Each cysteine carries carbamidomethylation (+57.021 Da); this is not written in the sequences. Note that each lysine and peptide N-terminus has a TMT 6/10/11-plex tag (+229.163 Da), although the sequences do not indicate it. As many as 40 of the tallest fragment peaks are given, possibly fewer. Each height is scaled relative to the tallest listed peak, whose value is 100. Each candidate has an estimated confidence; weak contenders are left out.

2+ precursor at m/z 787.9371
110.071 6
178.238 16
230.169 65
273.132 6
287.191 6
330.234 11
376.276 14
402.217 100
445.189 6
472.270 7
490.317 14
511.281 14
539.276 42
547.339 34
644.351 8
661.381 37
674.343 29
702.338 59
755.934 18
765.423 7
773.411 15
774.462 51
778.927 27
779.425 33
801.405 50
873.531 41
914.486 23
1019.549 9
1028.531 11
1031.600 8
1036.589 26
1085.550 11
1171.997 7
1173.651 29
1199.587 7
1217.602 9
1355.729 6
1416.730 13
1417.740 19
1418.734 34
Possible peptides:
  GDHYVLNGNK (prob. 99%)
Monoisotopic mass: 1573.8618 Da | Explained intensity: 81% | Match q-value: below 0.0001 | Source protein: Isovaleryl-CoA dehydrogenase, mitochondrial (IVD, A0ABI7Y7Z3) | Location: 190-199 | Taxon: Felis catus | Stretches of unproven order: none
Matched peaks:
110.071 6 immonium H
178.238 16 ?
230.169 65 tag ion
273.132 6 ?
287.191 6 b1
330.234 11 ?
376.276 14 y1
402.217 100 b2
445.189 6 ?
472.270 7 ?
490.317 14 y2
511.281 14 a3
539.276 42 b3
547.339 34 y3
644.351 8 y4-NH3
661.381 37 y4
674.343 29 a4
702.338 59 b4
755.934 18 ?
765.423 7 ?
773.411 15 a5
774.462 51 y5
778.927 27 precursor-H2O++
779.425 33 precursor-NH3++
801.405 50 b5
873.531 41 y6
914.486 23 b6
1019.549 9 ?
1028.531 11 b7
1031.600 8 ?
1036.589 26 y7
1085.550 11 b8
1171.997 7 ?
1173.651 29 y8
1199.587 7 b9
1217.602 9 ?
1355.729 6 ?
1416.730 13 ?
1417.740 19 ?
1418.734 34 ?

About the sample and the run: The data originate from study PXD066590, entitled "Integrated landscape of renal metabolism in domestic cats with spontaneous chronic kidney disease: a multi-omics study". Organism(s): Felis catus. The proteins underwent trypsin digestion. The measurements were made on Orbitrap Fusion Lumos.